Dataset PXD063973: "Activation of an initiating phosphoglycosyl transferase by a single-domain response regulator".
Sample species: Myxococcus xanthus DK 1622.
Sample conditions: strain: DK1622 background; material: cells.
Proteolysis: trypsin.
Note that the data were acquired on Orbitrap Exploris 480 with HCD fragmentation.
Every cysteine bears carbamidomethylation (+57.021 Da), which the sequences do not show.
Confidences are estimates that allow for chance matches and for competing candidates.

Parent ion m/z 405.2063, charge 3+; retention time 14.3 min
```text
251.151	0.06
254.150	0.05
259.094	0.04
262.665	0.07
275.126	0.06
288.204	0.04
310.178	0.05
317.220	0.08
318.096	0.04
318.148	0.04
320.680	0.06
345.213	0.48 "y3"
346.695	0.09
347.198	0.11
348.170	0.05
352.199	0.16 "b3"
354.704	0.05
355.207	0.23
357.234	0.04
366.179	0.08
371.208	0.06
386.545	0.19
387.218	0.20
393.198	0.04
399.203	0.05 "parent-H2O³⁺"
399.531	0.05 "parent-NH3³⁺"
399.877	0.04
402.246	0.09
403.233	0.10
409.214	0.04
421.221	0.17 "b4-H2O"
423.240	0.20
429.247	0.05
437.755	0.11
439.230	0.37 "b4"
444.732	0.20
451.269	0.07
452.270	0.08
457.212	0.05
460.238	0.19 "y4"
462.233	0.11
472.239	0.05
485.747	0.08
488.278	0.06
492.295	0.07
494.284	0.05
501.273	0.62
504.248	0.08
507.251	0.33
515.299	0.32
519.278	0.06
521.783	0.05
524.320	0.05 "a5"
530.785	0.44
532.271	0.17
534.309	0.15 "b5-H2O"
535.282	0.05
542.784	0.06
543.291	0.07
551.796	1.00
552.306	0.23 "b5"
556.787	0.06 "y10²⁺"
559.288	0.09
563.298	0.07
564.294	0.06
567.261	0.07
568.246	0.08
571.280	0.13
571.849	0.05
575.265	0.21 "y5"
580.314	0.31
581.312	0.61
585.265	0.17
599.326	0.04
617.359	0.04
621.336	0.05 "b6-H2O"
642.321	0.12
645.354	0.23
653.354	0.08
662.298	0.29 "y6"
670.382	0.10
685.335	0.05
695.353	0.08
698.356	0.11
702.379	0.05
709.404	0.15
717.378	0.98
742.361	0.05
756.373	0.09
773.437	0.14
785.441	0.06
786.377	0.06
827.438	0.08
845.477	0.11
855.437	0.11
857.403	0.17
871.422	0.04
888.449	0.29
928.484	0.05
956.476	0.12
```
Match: THLSLSDDPTK (very strong, 99%)
Chemical formula: C51H84N14O20
Precursor error: -1.3 ppm
Explained intensity: 18%
Bond coverage: 7 of 10
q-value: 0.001
Taxon: Myxococcus xanthus
Residues the ladder does not order: H2-L3, P9-K11